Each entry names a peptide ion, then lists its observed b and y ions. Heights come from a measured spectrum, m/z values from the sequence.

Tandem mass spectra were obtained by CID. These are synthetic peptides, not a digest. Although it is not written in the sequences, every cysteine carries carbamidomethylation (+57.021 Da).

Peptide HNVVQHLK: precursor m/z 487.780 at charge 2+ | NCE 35
[252.109,50%] = b2
[260.197,17%] = y2
[312.695,8%] = y5 2+
[351.178,33%] = b3
[358.185,100%] = b6 2+
[397.256,17%] = y3
[414.727,67%] = b7 2+
[419.251,33%] = y7 2+
[450.246,58%] = b4
[525.314,17%] = y4
[578.305,33%] = b5
[624.383,42%] = y5
[715.363,33%] = b6
[723.451,83%] = y6
[828.448,50%] = b7
[837.494,75%] = y7

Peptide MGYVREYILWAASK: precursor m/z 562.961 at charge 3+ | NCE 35
[189.069,2%] = b2
[234.145,3%] = y2
[281.653,1%] = y5 2+
[305.182,6%] = y3
[338.195,8%] = y6 2+
[352.133,3%] = b3
[376.219,11%] = y4
[394.737,2%] = y7 2+
[450.208,7%] = b7 2+
[451.201,2%] = b4
[476.269,4%] = y8 2+
[506.750,22%] = b8 2+
[540.790,2%] = y9 2+
[607.302,1%] = b5
[618.840,3%] = y10 2+
[656.331,5%] = b10 2+
[668.375,18%] = y11 2+
[675.382,34%] = y6
[691.850,4%] = b11 2+
[727.368,2%] = b12 2+
[736.345,2%] = b6
[749.906,31%] = y12 2+
[770.884,2%] = b13 2+
[778.417,100%] = y13 2+
[788.466,8%] = y7
[899.408,7%] = b7
[1012.492,10%] = b8
[1125.576,4%] = b9

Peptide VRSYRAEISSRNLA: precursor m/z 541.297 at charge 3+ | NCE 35
[203.139,2%] = y2
[256.177,9%] = b2
[317.182,4%] = y3
[324.177,4%] = y6 2+
[331.690,45%] = b5 2+
[343.209,2%] = b3
[367.209,11%] = b6 2+
[431.730,68%] = b7 2+
[445.241,9%] = y8 2+
[473.283,6%] = y4
[488.272,17%] = b8 2+
[506.272,40%] = b4
[531.788,26%] = b9 2+
[558.810,11%] = y10 2+
[560.315,23%] = y5
[575.304,19%] = b10 2+
[640.341,21%] = y11 2+
[647.347,91%] = y6
[653.355,9%] = b11 2+
[662.373,6%] = b5
[683.857,100%] = y12 2+
[710.376,4%] = b12 2+
[733.410,11%] = b6
[760.431,68%] = y7
[761.908,26%] = y13 2+
[766.918,4%] = b13 2+
[889.474,11%] = y8
[960.511,17%] = y9

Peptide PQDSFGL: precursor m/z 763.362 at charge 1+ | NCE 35
[226.119,14%] = b2
[336.192,5%] = y3
[341.146,100%] = b3
[428.178,29%] = b4
[538.251,9%] = y5
[575.246,63%] = b5
[632.267,19%] = b6
[666.309,6%] = y6

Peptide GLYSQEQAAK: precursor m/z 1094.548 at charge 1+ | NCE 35
[334.176,5%] = b3
[417.246,49%] = y4
[421.208,10%] = b4
[546.288,51%] = y5
[549.267,13%] = b5
[674.347,26%] = y6
[678.309,29%] = b6
[761.379,100%] = y7
[806.368,26%] = b7
[877.405,72%] = b8
[924.442,83%] = y8
[948.442,78%] = b9
[1037.526,4%] = y9

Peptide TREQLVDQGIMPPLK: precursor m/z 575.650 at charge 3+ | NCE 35
[227.655,4%] = y4 2+
[258.156,3%] = b2
[293.175,2%] = y5 2+
[314.674,2%] = b5 2+
[349.717,10%] = y6 2+
[357.250,5%] = y3
[364.208,14%] = b6 2+
[387.199,2%] = b3
[421.722,11%] = b7 2+
[442.257,16%] = y8 2+
[454.302,85%] = y4
[485.751,21%] = b8 2+
[499.771,26%] = y9 2+
[514.262,28%] = b9 2+
[515.257,12%] = b4
[549.305,11%] = y10 2+
[585.343,59%] = y5
[605.847,2%] = y11 2+
[628.341,21%] = b5
[636.324,100%] = b11 2+
[669.876,1%] = y12 2+
[684.851,2%] = b12 2+
[698.427,23%] = y6
[727.410,30%] = b6
[733.377,2%] = b13 2+
[734.397,1%] = y13 2+
[755.448,51%] = y7
[789.919,53%] = b14 2+
[842.437,10%] = b7
[883.507,6%] = y8
[970.495,2%] = b8
[998.534,10%] = y9
[1027.517,5%] = b9
[1140.601,2%] = b10

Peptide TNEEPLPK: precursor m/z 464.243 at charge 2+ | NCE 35
[147.113,5%] = y1
[216.098,39%] = b2
[244.166,40%] = y2
[345.140,13%] = b3
[357.250,6%] = y3
[413.719,13%] = y7 2+
[454.302,60%] = y4
[474.183,7%] = b4
[571.236,2%] = b5
[583.345,27%] = y5
[684.320,17%] = b6
[712.388,100%] = y6
[781.373,5%] = b7
[826.430,3%] = y7

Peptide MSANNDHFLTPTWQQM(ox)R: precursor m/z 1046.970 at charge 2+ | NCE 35
[515.724,2%] = b9 2+
[578.271,5%] = y4
[588.795,2%] = y9 2+
[614.774,10%] = b11 2+
[633.230,2%] = b6
[662.329,5%] = y10 2+
[665.298,8%] = b12 2+
[758.338,5%] = b13 2+
[764.351,5%] = y5
[770.289,20%] = b7
[788.372,12%] = y12 2+
[822.367,5%] = b14 2+
[865.398,8%] = y6
[902.415,15%] = y14 2+
[917.357,35%] = b8
[937.934,15%] = y15 2+
[959.914,8%] = b16 2+
[962.451,100%] = y7
[981.450,18%] = y16 2+
[1030.441,65%] = b9
[1063.499,35%] = y8
[1131.489,48%] = b10
[1176.583,22%] = y9
[1323.651,22%] = y10
[1329.589,5%] = b12
[1460.710,20%] = y11
[1515.669,5%] = b13
[1575.737,5%] = y12
[1643.727,2%] = b14
[1689.780,2%] = y13
[1918.821,2%] = b16

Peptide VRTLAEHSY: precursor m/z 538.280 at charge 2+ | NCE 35
[182.081,4%] = y1
[256.177,2%] = b2
[269.113,12%] = y2
[357.224,2%] = b3
[404.227,70%] = b7 2+
[406.172,10%] = y3
[447.743,100%] = b8 2+
[470.309,4%] = b4
[488.746,1%] = y8 2+
[541.346,2%] = b5
[606.252,2%] = y5
[670.388,37%] = b6
[807.447,26%] = b7
[820.384,3%] = y7

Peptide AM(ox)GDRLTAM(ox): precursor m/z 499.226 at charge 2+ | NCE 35
[166.053,38%] = y1
[219.080,17%] = b2
[237.090,36%] = y2
[276.101,2%] = b3
[338.138,13%] = y3
[381.184,2%] = b7 2+
[390.189,2%] = y7 2+
[391.128,6%] = b4
[416.703,6%] = b8 2+
[451.222,6%] = y4
[463.707,17%] = y8 2+
[547.229,8%] = b5
[607.323,8%] = y5
[660.313,25%] = b6
[722.350,6%] = y6
[761.361,54%] = b7
[779.372,100%] = y7
[832.398,71%] = b8

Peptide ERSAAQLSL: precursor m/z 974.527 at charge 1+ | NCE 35
[286.151,2%] = b2
[373.183,3%] = b3
[444.220,2%] = b4
[460.277,1%] = y4
[515.257,3%] = b5
[643.316,7%] = b6
[756.400,8%] = b7
[843.432,36%] = b8
[845.484,100%] = y8

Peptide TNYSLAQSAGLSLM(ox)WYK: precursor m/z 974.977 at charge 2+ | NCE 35
[310.176,2%] = y2
[379.161,1%] = b3
[466.193,2%] = b4
[496.255,7%] = y3
[542.778,2%] = y9 2+
[579.277,6%] = b5
[643.291,6%] = y4
[650.314,3%] = b6
[742.384,6%] = y13 2+
[756.375,8%] = y5
[778.373,6%] = b7
[785.900,3%] = y14 2+
[843.407,31%] = y6
[865.405,6%] = b8
[867.432,100%] = y15 2+
[924.453,2%] = y16 2+
[936.442,6%] = b9
[956.491,42%] = y7
[993.464,3%] = b10
[1013.512,28%] = y8
[1084.550,16%] = y9
[1106.548,7%] = b11
[1171.582,18%] = y10
[1193.580,3%] = b12
[1299.640,12%] = y11
[1306.664,2%] = b13
[1370.677,10%] = y12
[1453.699,3%] = b14
[1483.761,3%] = y13
[1570.793,3%] = y14
[1639.778,1%] = b15
[1802.842,3%] = b16